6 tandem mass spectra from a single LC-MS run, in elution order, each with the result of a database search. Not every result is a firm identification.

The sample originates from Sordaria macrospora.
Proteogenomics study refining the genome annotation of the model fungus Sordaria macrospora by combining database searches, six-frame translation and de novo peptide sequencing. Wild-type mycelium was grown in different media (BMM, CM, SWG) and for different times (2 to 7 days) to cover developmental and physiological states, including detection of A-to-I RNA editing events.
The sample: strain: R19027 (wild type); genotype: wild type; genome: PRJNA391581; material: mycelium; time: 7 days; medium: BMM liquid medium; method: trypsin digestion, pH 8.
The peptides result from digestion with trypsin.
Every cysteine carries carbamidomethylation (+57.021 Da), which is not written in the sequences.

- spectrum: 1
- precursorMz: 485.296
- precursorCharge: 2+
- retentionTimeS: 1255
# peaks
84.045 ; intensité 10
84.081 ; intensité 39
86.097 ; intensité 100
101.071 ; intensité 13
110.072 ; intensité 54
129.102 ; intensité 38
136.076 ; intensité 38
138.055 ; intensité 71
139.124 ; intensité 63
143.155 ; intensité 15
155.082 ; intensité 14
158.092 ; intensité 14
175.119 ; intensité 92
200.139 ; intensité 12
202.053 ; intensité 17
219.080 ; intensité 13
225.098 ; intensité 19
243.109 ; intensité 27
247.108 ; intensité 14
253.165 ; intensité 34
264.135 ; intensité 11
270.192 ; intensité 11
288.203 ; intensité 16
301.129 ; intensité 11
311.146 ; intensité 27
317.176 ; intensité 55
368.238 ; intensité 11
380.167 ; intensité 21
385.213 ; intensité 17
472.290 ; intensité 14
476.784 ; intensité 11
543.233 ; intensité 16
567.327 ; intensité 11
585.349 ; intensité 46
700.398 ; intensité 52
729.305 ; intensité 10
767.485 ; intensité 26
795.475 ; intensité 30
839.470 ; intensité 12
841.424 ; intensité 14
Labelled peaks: 86.097 [L/I immonium], 158.092 [y1-NH3], 175.119 [y1], 253.165 [b2-NH3], 270.192 [b2], 288.203 [y2], 472.290 [y4], 476.784 [prec-NH3++], 567.327 [b5-H2O], 700.398 [y6], 795.475 [b7], 839.470 [y7-NH3]
Match: IRDLSPLR (prob. 0.99)
Formula: C42H76N14O12
Calculated mass: 968.5767 Da
From protein: Protein phosphatase 1 regulatory subunit 7 (SMACR_04650, A0A8S8ZHM9)
Taxon: Sordaria macrospora

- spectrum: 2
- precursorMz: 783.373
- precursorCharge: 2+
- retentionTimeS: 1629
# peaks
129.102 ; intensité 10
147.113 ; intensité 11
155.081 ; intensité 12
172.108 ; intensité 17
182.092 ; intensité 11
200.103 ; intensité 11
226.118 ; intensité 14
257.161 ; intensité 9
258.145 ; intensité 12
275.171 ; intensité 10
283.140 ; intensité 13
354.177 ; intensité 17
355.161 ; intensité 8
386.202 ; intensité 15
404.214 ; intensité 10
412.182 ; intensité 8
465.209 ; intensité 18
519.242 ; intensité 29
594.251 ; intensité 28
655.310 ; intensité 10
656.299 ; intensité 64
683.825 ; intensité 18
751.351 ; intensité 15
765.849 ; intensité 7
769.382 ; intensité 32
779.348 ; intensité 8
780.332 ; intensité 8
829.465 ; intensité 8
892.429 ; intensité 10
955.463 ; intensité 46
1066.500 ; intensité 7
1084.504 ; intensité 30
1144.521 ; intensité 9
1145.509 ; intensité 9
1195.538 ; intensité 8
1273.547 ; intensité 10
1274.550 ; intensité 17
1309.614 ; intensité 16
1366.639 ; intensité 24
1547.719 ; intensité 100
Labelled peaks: 129.102 [y1-H2O], 147.113 [y1], 155.081 [int. GP], 172.108 [a2], 182.092 [b2-H2O], 200.103 [b2], 226.118 [int. PQ], 257.161 [y2-H2O], 258.145 [y2-NH3], 275.171 [y2], 283.140 [int. GPQ], 354.177 [b4], 355.161 [int. PQE], 386.202 [y3-H2O], 404.214 [y3], 412.182 [int. GPQE], 465.209 [b5-NH3], 519.242 [y4], 594.251 [b6-NH3], 655.310 [y10++], 656.299 [y5], 683.825 [y11++], 769.382 [y6], 779.348 [b7-H2O], 780.332 [b7-NH3], 892.429 [b8-H2O], 955.463 [y7], 1066.500 [y8-H2O], 1084.504 [y8], 1144.521 [b10-H2O], 1145.509 [b10-NH3], 1195.538 [y9-NH3], 1273.547 [b11-H2O], 1274.550 [b11-NH3], 1309.614 [y10], 1366.639 [y11]
Match: QAGPQEWIHDEQK (prob. 0.99)
Formula: C68H100N20O23
Calculated mass: 1564.7270 Da
From protein: Uncharacterized protein (SMACR_12071, A0A8S8ZY69)
Taxon: Sordaria macrospora

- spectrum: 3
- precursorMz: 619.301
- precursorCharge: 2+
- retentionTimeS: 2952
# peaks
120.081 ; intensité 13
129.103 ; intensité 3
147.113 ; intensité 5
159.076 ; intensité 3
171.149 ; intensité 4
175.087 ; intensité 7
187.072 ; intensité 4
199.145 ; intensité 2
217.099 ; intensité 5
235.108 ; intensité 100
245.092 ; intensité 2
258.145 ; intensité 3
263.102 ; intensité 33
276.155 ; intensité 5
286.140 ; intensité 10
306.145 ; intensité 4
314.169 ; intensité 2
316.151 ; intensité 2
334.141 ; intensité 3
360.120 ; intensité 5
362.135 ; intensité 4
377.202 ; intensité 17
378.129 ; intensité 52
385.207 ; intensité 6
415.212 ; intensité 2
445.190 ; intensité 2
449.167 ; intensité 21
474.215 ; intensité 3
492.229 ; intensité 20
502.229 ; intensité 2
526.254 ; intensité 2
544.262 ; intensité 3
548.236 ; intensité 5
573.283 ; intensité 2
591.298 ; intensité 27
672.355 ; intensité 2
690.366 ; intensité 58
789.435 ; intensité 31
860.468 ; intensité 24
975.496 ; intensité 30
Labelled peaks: 120.081 [F immonium], 129.103 [y1-H2O], 147.113 [y1], 159.076 [int. DA-CO], 171.149 [int. VV-CO], 187.072 [int. DA], 199.145 [int. VV], 235.108 [a2], 245.092 [b2-H2O], 258.145 [y2-H2O], 263.102 [b2], 276.155 [y2], 286.140 [int. DAV], 314.169 [int. VVD], 316.151 [int. VDT], 334.141 [int. FDA], 360.120 [b3-H2O], 377.202 [y3], 378.129 [b3], 385.207 [int. DAVV], 445.190 [int. VDTE], 449.167 [b4], 474.215 [y4-H2O], 492.229 [y4], 548.236 [b5], 573.283 [y5-H2O], 591.298 [y5], 672.355 [y6-H2O], 690.366 [y6], 789.435 [y7], 860.468 [y8], 975.496 [y9]
Match: DFDAVVVDTEK (prob. 0.99)
Formula: C54H84N12O21
Calculated mass: 1236.5874 Da
From protein: Structural maintenance of chromosomes protein (SMACR_04013, A0A8S8ZMK8)
Taxon: Sordaria macrospora

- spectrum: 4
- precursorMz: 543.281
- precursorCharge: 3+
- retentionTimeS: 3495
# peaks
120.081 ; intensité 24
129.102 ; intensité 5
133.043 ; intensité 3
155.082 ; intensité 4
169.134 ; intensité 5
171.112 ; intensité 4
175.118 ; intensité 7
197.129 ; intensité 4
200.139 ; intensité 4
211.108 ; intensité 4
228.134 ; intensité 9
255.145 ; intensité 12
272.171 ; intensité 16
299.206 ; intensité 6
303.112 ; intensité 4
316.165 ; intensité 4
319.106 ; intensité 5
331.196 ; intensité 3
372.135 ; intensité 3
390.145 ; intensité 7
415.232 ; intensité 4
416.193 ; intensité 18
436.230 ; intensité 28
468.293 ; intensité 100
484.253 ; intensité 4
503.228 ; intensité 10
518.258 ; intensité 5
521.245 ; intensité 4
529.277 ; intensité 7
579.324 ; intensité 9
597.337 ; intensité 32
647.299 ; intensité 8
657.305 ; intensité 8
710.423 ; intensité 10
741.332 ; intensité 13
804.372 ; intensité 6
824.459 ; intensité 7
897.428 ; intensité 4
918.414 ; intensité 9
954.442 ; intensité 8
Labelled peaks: 120.081 [F immonium], 133.043 [C(cam) immonium], 155.082 [int. PG], 169.134 [int. PV-CO], 175.118 [y1], 197.129 [int. PV], 200.139 [int. NI-CO], 228.134 [int. NI], 255.145 [y2-NH3], 272.171 [y2], 303.112 [int. CAA], 319.106 [int. SCA], 390.145 [int. SCAA], 416.193 [int. PGFN], 468.293 [y4], 503.228 [b5], 529.277 [int. PGFNI], 579.324 [y5-H2O], 597.337 [y5], 657.305 [b7], 710.423 [y6], 804.372 [b8], 824.459 [y7], 918.414 [b9]
Match: LSCAAPGFNIEPVPR (prob. 0.99)
Formula: C72H114N20O21S
Calculated mass: 1626.8188 Da
From protein: Cytochrome P450 (SMACR_07680, A0A8S8ZZI7)
Taxon: Sordaria macrospora

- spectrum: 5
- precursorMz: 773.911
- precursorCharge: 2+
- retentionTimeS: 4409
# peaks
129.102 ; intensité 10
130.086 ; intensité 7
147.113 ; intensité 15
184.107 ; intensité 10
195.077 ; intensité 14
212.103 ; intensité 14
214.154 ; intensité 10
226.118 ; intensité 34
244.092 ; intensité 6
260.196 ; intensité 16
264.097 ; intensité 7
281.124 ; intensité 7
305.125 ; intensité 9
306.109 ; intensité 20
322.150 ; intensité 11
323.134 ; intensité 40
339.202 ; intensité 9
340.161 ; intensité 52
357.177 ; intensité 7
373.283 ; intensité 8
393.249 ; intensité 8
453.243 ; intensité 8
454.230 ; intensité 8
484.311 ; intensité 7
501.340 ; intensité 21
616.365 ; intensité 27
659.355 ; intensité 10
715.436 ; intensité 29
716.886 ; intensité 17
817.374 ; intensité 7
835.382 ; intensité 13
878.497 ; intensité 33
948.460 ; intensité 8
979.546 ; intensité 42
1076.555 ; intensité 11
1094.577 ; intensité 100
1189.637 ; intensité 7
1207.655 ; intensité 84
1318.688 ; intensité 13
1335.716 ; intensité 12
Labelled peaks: 184.107 [int. PN-CO], 212.103 [int. PN], 226.118 [b2], 322.150 [b3-H2O], 323.134 [b3-NH3], 340.161 [b3], 453.243 [b4], 1076.555 [y9-H2O], 1094.577 [y9], 1189.637 [y10-H2O], 1207.655 [y10]
Match: QPNLTLFM[Oxidation]PINSR (prob. 0.65)

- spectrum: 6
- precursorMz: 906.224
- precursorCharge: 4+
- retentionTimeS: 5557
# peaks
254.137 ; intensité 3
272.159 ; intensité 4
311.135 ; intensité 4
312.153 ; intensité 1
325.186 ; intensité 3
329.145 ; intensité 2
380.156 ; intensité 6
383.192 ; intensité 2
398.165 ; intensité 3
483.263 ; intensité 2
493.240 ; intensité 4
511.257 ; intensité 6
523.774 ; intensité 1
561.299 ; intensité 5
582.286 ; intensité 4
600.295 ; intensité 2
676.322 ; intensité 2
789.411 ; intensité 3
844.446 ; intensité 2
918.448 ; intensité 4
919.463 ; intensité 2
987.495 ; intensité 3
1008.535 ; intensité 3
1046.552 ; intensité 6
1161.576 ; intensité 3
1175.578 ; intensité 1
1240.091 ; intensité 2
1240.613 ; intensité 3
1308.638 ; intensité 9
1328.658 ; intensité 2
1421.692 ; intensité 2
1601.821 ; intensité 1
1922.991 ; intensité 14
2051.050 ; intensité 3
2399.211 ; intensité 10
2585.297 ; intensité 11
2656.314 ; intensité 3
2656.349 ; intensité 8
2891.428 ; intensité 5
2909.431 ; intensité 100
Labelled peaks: 272.159 [int. SLA], 311.135 [b3-H2O], 325.186 [int. PGVA], 329.145 [b3], 398.165 [b4-H2O], 511.257 [b5-H2O], 523.774 [y9++], 561.299 [y5], 582.286 [b6-H2O], 600.295 [b6], 676.322 [y6], 789.411 [y7], 918.448 [y8], 1046.552 [y9], 1161.576 [y10], 1308.638 [y11], 1328.658 [y22++], 1922.991 [y16], 2051.050 [y17], 2399.211 [y20], 2585.297 [y21], 2656.349 [y22], 2891.428 [y25-H2O], 2909.431 [y25]
Match: EAQSLAIPGVAWSNFKPQYLIFDKELDEVSAR (prob. 0.90)
Formula: C166H253N41O50
Calculated mass: 3620.8515 Da
From protein: GB1/RHD3-type G domain-containing protein (SEY1, A0A8S8ZF01)
Taxon: Sordaria macrospora